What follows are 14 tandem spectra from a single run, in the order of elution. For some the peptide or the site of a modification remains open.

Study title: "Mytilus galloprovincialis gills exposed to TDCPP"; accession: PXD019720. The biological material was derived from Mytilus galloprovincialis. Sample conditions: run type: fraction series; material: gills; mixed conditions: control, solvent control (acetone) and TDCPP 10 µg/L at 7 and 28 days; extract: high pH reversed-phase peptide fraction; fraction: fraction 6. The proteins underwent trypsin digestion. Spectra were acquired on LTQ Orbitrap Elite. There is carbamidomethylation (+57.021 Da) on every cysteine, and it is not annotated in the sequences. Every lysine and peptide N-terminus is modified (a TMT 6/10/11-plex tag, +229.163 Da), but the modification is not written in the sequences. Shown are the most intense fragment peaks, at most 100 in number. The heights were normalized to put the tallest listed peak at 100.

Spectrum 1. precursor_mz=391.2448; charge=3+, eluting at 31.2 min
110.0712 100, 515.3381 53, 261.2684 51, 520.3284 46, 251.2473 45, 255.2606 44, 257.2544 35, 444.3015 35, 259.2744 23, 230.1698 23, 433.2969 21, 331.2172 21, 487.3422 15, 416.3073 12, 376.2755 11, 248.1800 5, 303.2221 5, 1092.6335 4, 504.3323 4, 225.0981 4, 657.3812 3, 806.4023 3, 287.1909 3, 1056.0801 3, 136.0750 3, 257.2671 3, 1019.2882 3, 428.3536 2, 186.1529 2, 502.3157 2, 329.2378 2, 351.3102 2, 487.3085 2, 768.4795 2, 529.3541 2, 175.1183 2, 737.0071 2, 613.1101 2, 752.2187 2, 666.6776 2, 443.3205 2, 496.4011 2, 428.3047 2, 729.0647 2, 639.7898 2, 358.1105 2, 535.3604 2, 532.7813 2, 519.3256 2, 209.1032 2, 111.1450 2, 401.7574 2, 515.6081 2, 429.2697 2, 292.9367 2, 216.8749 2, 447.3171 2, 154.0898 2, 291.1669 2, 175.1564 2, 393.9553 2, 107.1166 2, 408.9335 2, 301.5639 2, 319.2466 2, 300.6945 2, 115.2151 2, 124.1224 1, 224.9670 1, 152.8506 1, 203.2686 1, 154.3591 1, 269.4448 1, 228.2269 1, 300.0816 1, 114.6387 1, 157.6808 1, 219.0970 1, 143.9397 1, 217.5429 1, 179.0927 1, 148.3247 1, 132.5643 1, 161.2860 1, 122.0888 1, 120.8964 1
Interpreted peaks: y1 = 376.2755, y2 = 433.2969, y3 = 520.3284, y4 = 657.3812, b1 = 331.2172, b2 = 444.3015, b3 = 515.3381, y3-H2O = 502.3157, a1 = 303.2221, a2 = 416.3073, a3 = 487.3422, internal-AH = 209.1032, internal-HS = 225.0981, imm. H = 110.0712, intact tag = 230.1698
Sequences that fit:
* TLAHSGK (confidence 0.98)
Modifications: only the fixed ones | Backbone bonds with an ion: 6 of 6 | Organism: Mytilus galloprovincialis

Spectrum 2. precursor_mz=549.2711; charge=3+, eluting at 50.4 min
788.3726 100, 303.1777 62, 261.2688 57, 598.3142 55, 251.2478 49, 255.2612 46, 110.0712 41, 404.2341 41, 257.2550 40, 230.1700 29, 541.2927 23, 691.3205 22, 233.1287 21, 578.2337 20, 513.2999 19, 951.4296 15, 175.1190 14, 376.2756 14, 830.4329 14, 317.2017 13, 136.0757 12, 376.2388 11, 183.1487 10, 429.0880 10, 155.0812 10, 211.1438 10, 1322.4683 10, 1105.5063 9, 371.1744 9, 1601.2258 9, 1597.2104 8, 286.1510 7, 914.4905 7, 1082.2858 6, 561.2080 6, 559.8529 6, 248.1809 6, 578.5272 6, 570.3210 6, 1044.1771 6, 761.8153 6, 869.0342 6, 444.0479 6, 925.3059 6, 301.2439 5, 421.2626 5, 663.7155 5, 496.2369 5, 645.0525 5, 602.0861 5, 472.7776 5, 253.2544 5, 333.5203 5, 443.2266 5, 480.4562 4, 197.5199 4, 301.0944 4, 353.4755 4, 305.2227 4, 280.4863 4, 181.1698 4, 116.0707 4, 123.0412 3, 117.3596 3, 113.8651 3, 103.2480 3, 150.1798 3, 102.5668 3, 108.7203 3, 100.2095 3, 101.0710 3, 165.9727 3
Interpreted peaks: y1 = 175.1190, y2 = 303.1777, y4 = 578.2337, y5 = 691.3205, y6 = 788.3726, y7 = 951.4296, y9 = 1105.5063, b1 = 317.2017, b2 = 404.2341, b3 = 541.2927, b4 = 598.3142, y2-NH3 = 286.1510, y4-NH3 = 561.2080, a2 = 376.2388, a3 = 513.2999, a4 = 570.3210, internal-GP = 155.0812, internal-PL-CO = 183.1487, internal-PL = 211.1438, internal-PLC = 371.1744, imm. Q = 101.0710, imm. H = 110.0712, imm. Y = 136.0757, intact tag = 230.1700
Sequences that fit:
* SSHGPYPLCDQR (confidence 0.99)
Modifications: only the fixed ones | Backbone bonds with an ion: 10 of 11 | Organism: Mytilus galloprovincialis

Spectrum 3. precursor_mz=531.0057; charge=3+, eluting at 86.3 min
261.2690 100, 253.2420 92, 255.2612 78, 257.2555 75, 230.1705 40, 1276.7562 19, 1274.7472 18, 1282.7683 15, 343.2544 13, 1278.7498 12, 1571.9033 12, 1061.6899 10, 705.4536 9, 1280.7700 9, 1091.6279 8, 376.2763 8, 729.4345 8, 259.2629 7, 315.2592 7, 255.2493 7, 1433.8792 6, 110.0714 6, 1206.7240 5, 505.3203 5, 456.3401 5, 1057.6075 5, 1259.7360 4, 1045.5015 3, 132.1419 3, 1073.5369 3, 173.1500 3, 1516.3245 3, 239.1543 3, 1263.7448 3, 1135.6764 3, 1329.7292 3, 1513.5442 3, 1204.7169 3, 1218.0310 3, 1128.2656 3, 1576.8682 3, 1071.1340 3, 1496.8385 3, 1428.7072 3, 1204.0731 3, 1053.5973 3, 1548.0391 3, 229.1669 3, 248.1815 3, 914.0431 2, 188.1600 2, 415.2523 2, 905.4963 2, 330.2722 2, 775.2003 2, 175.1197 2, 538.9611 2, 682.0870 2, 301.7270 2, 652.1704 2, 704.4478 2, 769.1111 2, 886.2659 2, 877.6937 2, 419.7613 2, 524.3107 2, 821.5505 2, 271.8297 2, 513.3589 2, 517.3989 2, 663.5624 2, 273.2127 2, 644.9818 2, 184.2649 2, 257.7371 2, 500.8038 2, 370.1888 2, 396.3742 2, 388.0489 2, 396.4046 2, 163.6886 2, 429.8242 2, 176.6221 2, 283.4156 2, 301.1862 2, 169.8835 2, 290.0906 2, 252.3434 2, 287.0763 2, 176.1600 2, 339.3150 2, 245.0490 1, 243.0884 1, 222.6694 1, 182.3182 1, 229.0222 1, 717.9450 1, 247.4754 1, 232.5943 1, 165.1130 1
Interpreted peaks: y1 = 376.2763, y2 = 505.3203, y6 = 1135.6764, b1 = 343.2544, b2 = 456.3401, b3 = 513.3589, b5 = 729.4345, a1 = 315.2592, intact tag = 230.1705
Sequences that fit:
* LLGTDKEK (confidence 0.90)
Modifications: only the fixed ones | Backbone bonds with an ion: 6 of 7 | Organism: Mytilus galloprovincialis

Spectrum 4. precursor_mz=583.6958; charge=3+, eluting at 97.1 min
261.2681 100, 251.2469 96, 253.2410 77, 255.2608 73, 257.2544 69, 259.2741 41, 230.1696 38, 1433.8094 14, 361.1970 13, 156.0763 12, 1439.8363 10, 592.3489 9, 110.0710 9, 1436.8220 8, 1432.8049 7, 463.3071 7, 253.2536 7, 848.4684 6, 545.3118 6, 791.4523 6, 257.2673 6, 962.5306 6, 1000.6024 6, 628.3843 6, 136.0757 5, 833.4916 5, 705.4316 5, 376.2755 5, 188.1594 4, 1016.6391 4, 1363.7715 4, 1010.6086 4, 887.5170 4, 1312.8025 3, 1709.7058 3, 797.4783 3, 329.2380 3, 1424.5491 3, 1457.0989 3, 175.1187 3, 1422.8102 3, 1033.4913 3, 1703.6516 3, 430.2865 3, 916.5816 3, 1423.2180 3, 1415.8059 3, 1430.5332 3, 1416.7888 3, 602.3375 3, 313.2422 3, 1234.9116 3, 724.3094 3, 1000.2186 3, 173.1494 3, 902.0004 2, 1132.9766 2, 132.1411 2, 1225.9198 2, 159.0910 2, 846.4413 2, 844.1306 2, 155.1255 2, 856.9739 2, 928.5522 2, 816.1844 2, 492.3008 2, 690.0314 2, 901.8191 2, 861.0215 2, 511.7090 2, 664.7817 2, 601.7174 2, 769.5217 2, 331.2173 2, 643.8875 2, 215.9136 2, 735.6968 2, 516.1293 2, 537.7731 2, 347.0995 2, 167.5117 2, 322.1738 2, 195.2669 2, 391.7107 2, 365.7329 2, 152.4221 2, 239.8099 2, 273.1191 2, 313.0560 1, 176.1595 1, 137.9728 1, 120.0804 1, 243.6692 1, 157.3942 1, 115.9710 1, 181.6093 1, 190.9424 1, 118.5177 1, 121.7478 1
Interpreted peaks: y1 = 376.2755, y2 = 463.3071, y3 = 592.3489, y4 = 705.4316, y5 = 833.4916, y6 = 962.5306, b2 = 430.2865, b4 = 916.5816, b7++ = 643.8875, intact tag = 230.1696
Sequences that fit:
* SLKEQLESK (confidence 0.90)
Modifications: only the fixed ones | Backbone bonds with an ion: 7 of 8 | Organism: Mytilus galloprovincialis

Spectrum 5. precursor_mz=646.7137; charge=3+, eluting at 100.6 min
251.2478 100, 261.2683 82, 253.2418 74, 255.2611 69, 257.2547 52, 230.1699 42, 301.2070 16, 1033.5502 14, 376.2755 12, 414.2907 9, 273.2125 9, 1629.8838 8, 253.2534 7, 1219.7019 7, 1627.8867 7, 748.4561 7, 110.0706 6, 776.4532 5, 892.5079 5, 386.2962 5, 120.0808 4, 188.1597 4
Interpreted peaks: y1 = 376.2755, y8 = 1219.7019, b1 = 301.2070, b2 = 414.2907, b6 = 776.4532, b9 = 1033.5502, a1 = 273.2125, a2 = 386.2962, a6 = 748.4561, imm. F = 120.0808, intact tag = 230.1699
Sequences that fit:
* ALTGFGAADGKDK (confidence 0.90)
Modifications: only the fixed ones | Backbone bonds with an ion: 6 of 12 | Organism: Mytilus galloprovincialis

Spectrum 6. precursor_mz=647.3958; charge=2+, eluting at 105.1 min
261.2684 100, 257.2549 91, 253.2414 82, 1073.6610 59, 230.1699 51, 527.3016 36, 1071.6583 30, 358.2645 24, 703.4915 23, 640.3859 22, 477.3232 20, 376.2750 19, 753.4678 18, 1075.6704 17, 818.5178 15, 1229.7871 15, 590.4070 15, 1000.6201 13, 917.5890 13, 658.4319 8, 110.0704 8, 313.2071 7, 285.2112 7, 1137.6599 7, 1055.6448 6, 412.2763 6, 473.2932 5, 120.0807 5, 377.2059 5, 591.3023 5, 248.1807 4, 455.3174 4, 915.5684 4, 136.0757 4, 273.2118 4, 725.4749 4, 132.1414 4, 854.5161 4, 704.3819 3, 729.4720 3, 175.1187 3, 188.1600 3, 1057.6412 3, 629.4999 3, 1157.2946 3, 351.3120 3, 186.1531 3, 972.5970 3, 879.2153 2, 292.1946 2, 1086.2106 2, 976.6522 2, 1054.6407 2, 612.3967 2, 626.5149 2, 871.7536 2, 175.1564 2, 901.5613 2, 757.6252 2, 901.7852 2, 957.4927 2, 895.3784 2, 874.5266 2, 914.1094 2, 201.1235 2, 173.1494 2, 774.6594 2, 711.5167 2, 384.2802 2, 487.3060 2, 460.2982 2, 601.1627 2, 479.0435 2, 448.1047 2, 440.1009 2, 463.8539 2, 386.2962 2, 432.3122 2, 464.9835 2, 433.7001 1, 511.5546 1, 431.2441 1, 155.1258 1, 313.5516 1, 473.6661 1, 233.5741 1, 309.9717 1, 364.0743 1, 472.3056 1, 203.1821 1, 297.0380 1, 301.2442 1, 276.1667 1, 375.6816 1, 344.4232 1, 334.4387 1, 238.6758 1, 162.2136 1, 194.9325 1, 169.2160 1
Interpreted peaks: y1 = 376.2750, y2 = 477.3232, y3 = 590.4070, y4 = 703.4915, y5 = 818.5178, y6 = 917.5890, b1 = 377.2059, b3 = 591.3023, b4 = 704.3819, y1-H2O = 358.2645, y2-NH3 = 460.2982, b2-CH4SO = 412.2763, b3-CH4SO = 527.3016, b4-CH4SO = 640.3859, b5-CH4SO = 753.4678, b6-CH4SO = 854.5161, intact tag = 230.1699
Sequences that fit:
* M[Oxidation]VDIITK (confidence 0.90)
Modifications: oxidation on M1 | Backbone bonds with an ion: 6 of 6 | Organism: Mytilus galloprovincialis

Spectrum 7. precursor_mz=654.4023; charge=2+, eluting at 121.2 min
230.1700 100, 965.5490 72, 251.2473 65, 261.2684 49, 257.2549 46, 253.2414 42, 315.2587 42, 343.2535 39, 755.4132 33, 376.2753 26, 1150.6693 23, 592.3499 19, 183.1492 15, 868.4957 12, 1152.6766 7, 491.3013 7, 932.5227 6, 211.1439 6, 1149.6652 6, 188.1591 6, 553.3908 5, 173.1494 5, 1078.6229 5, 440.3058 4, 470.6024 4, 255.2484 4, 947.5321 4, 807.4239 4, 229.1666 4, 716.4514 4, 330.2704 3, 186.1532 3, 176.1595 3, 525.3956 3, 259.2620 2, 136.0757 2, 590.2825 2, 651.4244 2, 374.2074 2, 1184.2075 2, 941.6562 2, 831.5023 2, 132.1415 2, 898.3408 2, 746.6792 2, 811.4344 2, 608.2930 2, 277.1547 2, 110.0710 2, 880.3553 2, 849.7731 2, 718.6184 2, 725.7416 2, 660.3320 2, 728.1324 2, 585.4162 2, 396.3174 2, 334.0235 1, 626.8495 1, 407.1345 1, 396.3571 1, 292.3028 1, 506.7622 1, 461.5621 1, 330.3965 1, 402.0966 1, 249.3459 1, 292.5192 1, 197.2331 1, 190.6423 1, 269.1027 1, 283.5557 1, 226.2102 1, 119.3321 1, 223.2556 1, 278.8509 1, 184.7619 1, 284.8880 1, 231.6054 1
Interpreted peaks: y1 = 376.2753, y2 = 491.3013, y3 = 592.3499, y4 = 755.4132, y5 = 868.4957, y6 = 965.5490, b1 = 343.2535, b2 = 440.3058, b3 = 553.3908, b4 = 716.4514, b6 = 932.5227, y6-H2O = 947.5321, a1 = 315.2587, a3 = 525.3956, internal-PIY = 374.2074, internal-PIYTD = 590.2825, imm. Y = 136.0757, intact tag = 230.1700
Sequences that fit:
* LPIYTDK (confidence 0.95)
Modifications: only the fixed ones | Backbone bonds with an ion: 6 of 6 | Organism: Mytilus galloprovincialis

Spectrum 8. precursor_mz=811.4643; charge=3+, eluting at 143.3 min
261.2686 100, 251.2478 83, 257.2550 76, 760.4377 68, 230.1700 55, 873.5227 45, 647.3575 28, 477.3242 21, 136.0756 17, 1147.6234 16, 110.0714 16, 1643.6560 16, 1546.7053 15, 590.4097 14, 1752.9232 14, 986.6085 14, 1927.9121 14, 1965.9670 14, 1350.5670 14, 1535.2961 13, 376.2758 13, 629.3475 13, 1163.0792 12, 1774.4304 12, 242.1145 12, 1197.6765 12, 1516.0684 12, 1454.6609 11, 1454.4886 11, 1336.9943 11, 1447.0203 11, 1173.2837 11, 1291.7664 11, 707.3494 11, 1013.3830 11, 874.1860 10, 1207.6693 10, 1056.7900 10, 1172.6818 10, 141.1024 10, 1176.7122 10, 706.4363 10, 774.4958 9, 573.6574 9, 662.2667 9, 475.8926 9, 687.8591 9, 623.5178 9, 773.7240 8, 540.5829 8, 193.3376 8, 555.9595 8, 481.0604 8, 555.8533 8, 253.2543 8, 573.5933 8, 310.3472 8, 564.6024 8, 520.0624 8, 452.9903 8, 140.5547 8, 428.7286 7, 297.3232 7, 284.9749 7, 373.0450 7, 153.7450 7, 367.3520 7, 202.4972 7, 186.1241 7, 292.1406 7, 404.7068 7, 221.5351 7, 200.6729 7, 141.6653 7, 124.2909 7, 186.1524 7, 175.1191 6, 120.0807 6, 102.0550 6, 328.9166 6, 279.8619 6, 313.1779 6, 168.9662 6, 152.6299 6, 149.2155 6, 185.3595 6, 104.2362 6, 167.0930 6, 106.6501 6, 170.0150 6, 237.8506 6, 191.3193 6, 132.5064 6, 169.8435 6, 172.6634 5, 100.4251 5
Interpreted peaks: y1 = 376.2758, y2 = 477.3242, y3 = 590.4097, b4 = 647.3575, b5 = 760.4377, b6 = 873.5227, b7 = 986.6085, b4-H2O = 629.3475, intact tag = 230.1700
Sequences that fit:
* TQSTILLSNVANDQQLTK (confidence 0.90)
Modifications: only the fixed ones | Backbone bonds with an ion: 7 of 17 | Organism: Mytilus galloprovincialis

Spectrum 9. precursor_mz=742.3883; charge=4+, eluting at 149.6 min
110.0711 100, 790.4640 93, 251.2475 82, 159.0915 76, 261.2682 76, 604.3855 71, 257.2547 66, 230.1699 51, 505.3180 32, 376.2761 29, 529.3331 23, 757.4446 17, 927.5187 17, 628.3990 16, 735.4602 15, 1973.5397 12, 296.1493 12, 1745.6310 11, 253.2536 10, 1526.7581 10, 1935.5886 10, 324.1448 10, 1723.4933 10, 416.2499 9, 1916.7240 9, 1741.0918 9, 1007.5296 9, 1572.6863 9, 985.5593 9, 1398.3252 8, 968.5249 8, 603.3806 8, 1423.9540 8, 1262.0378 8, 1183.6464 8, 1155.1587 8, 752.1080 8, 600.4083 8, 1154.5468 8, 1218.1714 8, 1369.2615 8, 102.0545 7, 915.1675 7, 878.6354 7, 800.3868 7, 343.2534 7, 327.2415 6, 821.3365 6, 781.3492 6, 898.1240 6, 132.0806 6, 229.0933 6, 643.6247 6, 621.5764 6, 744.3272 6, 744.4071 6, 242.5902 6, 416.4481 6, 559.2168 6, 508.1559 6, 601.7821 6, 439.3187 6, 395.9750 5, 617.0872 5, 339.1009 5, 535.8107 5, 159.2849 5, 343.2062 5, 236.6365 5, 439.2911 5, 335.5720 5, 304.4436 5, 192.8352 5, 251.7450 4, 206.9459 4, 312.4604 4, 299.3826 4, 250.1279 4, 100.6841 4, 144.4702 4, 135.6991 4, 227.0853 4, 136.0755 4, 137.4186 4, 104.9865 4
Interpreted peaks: y1 = 376.2761, y2 = 505.3180, y3 = 604.3855, y4 = 790.4640, y5 = 927.5187, b1 = 416.2499, b2 = 529.3331, b3 = 628.3990, b4 = 757.4446, a3 = 600.4083, internal-NN = 229.0933, internal-WH-CO = 296.1493, internal-WH = 324.1448, imm. E = 102.0545, imm. H = 110.0711, imm. W = 159.0915, intact tag = 230.1699
Sequences that fit:
* WIVEERPDGTNVNNWHWVEK (confidence 0.99)
Modifications: only the fixed ones | Backbone bonds with an ion: 9 of 19 | Organism: Mytilus galloprovincialis

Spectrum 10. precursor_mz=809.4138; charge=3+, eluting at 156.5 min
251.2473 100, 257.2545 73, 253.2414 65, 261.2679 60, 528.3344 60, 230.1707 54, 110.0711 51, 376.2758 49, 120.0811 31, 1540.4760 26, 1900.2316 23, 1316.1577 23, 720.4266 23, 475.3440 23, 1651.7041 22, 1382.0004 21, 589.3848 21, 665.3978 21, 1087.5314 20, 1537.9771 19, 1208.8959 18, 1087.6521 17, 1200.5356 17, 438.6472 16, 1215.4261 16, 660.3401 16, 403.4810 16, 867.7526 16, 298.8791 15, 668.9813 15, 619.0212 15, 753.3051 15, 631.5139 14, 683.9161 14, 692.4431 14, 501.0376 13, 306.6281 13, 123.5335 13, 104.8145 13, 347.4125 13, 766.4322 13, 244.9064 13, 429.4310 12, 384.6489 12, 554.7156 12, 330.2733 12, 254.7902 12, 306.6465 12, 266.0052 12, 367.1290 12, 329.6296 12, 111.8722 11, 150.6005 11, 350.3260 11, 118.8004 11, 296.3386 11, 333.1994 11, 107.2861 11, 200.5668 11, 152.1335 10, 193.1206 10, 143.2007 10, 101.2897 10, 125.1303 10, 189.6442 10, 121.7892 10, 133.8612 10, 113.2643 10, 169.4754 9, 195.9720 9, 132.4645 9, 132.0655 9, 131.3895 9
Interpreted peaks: y1 = 376.2758, y2 = 475.3440, y3 = 589.3848, y4 = 720.4266, b3 = 528.3344, b4 = 665.3978, b4++ = 333.1994, imm. H = 110.0711, imm. F = 120.0811, intact tag = 230.1707
Sequences that fit:
* LANHEFMDSFGVEMNVK (confidence 0.90)
Modifications: only the fixed ones | Backbone bonds with an ion: 6 of 16 | Organism: Mytilus galloprovincialis

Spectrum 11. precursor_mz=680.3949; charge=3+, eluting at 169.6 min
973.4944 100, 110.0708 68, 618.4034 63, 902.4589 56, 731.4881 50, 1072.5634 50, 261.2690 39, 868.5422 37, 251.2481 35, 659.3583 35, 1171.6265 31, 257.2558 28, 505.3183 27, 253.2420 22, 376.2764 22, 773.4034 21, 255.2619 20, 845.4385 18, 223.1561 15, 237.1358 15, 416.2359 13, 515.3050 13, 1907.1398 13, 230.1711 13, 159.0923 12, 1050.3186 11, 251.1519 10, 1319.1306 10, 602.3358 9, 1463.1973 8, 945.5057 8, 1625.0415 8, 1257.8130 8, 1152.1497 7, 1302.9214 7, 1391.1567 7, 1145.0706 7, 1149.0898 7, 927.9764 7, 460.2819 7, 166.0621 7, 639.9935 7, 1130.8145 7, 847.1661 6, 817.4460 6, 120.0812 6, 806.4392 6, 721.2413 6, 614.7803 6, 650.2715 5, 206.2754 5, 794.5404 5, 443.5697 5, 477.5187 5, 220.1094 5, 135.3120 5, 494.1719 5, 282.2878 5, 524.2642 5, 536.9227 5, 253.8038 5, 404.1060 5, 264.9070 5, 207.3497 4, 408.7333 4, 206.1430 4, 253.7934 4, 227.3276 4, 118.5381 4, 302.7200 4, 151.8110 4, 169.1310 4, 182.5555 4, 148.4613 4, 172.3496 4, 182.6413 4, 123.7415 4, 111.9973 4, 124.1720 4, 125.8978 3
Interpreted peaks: y1 = 376.2764, y2 = 505.3183, y3 = 618.4034, y4 = 731.4881, y5 = 868.5422, b2 = 416.2359, b3 = 515.3050, b4 = 602.3358, b5 = 659.3583, b6 = 845.4385, b7 = 902.4589, b8 = 973.4944, b9 = 1072.5634, b10 = 1171.6265, a6 = 817.4460, a8 = 945.5057, internal-HI-CO = 223.1561, internal-VH = 237.1358, internal-HI = 251.1519, imm. H = 110.0708, imm. W = 159.0923, intact tag = 230.1711
Sequences that fit:
* DAVSGWGAVVHIIEK (confidence 0.99)
Modifications: only the fixed ones | Backbone bonds with an ion: 13 of 14 | Organism: Mytilus galloprovincialis

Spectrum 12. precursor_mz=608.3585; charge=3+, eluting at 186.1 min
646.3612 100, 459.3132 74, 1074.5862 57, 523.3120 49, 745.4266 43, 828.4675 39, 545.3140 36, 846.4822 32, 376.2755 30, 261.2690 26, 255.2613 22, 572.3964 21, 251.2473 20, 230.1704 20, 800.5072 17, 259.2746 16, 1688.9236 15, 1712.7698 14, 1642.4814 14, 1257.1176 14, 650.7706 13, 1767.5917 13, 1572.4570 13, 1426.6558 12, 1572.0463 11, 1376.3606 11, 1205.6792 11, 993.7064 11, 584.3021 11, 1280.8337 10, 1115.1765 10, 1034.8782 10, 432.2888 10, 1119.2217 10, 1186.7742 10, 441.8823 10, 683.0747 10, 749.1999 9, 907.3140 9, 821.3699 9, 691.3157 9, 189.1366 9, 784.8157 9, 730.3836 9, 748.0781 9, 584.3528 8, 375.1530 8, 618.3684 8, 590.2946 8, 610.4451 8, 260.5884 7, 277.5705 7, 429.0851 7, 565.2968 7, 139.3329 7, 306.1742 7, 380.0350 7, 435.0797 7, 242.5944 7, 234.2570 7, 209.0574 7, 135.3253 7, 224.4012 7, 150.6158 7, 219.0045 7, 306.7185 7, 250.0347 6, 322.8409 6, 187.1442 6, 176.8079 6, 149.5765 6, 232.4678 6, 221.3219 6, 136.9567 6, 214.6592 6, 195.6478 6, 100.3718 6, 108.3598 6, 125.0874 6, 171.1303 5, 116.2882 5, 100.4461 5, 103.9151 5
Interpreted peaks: y1 = 376.2755, y2 = 523.3120, b3 = 545.3140, b4 = 646.3612, b5 = 745.4266, b6 = 846.4822, b8 = 1074.5862, y2-CH4SO = 459.3132, y3-CH4SO = 572.3964, y5-CH4SO = 800.5072, b6-H2O = 828.4675, a4 = 618.3684, intact tag = 230.1704
Sequences that fit:
* SLDTVTLDLLM[Oxidation]K (confidence 0.99)
Modifications: oxidation on M11 | Backbone bonds with an ion: 7 of 11 | Organism: Mytilus galloprovincialis

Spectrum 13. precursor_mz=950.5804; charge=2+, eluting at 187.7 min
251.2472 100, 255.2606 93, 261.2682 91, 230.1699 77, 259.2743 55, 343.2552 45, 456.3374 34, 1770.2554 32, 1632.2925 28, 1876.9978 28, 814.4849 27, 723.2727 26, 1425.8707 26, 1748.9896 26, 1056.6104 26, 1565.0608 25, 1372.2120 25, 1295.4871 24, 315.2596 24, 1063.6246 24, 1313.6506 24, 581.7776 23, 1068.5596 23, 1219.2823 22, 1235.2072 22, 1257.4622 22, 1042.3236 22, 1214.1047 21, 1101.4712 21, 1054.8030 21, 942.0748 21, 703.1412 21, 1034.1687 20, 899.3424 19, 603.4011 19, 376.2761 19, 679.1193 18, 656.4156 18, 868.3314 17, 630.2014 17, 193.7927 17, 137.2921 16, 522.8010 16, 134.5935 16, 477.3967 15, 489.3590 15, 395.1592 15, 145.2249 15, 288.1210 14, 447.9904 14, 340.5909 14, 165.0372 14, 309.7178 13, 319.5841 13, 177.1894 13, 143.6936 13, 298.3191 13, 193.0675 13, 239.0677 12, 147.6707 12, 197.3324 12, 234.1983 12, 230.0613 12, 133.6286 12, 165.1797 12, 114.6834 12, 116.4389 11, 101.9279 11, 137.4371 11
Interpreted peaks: y1 = 376.2761, y2 = 489.3590, y3 = 603.4011, b1 = 343.2552, b2 = 456.3374, b4 = 656.4156, b6 = 814.4849, b8 = 1056.6104, a1 = 315.2596, intact tag = 230.1699
Sequences that fit:
* LLAESALEQLNLK (confidence 0.99)
Modifications: only the fixed ones | Backbone bonds with an ion: 8 of 12 | Organism: Mytilus galloprovincialis

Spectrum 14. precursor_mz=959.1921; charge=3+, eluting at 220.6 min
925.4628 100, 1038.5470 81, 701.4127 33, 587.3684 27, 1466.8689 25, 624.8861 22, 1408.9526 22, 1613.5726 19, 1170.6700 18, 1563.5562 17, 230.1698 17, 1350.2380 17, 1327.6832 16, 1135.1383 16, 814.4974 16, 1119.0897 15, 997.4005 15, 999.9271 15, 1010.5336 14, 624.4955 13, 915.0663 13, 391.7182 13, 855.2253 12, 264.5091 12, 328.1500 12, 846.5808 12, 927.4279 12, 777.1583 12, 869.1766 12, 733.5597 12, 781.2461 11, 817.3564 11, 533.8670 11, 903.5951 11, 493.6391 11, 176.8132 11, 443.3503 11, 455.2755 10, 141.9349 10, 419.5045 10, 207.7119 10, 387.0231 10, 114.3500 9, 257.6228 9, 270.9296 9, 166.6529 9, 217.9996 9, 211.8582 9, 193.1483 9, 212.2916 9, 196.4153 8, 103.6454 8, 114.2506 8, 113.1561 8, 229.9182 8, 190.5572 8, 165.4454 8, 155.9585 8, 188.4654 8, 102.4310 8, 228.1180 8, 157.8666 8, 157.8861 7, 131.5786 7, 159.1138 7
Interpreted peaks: y3 = 587.3684, y4 = 701.4127, y5 = 814.4974, b6 = 925.4628, b7 = 1038.5470, internal-PTE = 328.1500, intact tag = 230.1698
Sequences that fit:
* DQFTFGIPTELDIGAGGLINPNK (confidence 0.60)